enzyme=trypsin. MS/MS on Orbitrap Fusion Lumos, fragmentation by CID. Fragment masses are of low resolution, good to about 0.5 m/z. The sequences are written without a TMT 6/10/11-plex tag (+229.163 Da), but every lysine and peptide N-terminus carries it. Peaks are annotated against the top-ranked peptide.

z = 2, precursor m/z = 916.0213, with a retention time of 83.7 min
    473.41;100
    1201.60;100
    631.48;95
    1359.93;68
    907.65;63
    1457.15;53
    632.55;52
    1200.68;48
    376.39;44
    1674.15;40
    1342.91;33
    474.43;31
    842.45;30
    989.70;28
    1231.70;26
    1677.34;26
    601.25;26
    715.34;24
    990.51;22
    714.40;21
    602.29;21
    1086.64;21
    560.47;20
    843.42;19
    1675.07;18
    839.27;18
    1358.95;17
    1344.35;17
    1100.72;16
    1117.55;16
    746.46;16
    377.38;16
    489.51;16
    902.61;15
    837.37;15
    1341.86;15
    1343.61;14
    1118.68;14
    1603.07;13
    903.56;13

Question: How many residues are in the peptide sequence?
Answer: 14 residues long.

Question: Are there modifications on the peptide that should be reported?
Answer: No modifications to list.

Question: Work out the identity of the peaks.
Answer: y1 +K = 376.39, y2 +I = 489.51, y3 +A = 560.47, y4 +A = 631.48, y5 +D = 746.46, y7 +GV = 902.61, y8 +S = 989.70, y9 +Q = 1117.55, y11 +QI = 1358.95, b3 +AGD = 473.41, b4 +Q = 601.25, b5 +I = 714.40, b6 +Q = 842.45, b10 = 1200.68, b12 +AA = 1342.91, y9-NH3 = 1100.72, y11-NH3 = 1341.86, y1 isotope = 377.38, b3 isotope = 474.43, y4 isotope = 632.55, b6 isotope = 843.42, y8 isotope = 990.51, y9 isotope = 1118.68

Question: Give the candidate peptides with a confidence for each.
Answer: AGDQIQSGVDAAIK (99%)

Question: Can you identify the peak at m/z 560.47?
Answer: m/z 560.47 is identified as y3, representing the last 3 residues (AIK), charge 1+.

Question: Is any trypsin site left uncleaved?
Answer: Missed sites: 0.